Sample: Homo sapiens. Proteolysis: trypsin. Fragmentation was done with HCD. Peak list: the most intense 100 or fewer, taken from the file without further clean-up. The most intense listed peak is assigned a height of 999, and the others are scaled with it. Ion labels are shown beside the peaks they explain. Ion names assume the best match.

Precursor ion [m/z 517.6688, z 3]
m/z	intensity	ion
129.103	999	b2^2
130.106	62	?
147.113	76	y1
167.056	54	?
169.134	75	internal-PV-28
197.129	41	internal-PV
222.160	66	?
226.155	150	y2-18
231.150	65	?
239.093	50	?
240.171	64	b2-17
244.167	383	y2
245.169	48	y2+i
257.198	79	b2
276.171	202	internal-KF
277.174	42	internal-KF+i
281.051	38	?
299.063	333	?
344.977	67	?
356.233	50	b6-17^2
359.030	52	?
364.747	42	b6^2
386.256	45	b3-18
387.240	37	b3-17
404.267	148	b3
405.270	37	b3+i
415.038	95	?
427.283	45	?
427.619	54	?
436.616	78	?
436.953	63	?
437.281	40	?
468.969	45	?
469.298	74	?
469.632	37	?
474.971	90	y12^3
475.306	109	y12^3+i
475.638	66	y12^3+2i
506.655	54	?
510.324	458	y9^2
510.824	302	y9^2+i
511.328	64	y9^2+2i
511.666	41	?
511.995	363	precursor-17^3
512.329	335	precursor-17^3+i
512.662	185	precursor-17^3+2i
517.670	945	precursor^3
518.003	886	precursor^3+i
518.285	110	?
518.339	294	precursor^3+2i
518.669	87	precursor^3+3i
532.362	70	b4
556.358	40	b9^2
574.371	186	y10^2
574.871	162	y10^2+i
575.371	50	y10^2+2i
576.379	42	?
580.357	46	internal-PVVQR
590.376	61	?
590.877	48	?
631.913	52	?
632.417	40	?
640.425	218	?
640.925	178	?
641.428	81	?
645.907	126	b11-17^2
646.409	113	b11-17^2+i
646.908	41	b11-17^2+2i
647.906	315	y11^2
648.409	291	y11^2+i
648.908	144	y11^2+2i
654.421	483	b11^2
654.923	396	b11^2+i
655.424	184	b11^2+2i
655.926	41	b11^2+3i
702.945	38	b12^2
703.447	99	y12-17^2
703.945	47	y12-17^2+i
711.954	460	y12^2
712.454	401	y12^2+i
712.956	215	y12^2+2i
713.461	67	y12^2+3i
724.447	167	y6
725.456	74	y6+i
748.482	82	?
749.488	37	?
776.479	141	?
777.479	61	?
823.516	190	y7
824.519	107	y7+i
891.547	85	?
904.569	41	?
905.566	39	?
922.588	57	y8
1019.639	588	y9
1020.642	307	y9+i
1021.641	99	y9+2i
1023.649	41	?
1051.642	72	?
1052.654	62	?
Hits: {"KKFKPVVQRPVPK": 0.99}
Bonds covered: 10 of 12
Protein's organism: Homo sapiens
Order taken from the database: Q8-R9, P10-V11